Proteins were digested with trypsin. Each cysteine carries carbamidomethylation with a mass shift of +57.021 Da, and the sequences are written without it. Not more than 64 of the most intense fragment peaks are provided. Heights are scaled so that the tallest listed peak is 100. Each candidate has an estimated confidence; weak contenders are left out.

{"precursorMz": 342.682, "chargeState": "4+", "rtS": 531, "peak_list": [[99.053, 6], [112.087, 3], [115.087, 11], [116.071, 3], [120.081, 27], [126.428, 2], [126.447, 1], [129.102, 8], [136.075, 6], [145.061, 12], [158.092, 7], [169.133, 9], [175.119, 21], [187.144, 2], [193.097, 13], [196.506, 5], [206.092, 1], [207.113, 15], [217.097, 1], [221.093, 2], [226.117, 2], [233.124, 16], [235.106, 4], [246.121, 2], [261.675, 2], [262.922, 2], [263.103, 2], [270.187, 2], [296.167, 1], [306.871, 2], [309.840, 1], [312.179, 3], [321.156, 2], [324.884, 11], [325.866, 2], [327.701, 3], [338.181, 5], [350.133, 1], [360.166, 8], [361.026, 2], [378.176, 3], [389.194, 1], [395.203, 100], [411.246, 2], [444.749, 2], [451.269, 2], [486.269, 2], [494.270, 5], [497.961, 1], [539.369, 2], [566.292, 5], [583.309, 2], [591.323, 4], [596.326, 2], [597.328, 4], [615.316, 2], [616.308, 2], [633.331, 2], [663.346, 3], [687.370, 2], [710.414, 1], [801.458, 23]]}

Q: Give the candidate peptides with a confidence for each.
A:
* GSFDKKNPVGYR | confident

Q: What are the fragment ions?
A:
395.203 y3
120.081 imm F
175.119 y1
207.113 internal SF-28
193.097 internal GY-28
145.061 b2
158.092 y1-17
136.075 imm Y
338.181 y2
494.270 y4
591.323 y5
235.106 internal SF
663.346 b6
378.176 y3-17
112.087 imm R-17
263.103 internal FD
221.093 internal GY
486.269 internal DKKN
321.156 y2-17
389.194 b7^2+
350.133 internal SFD
217.097 internal SF-18
296.167 y5^2+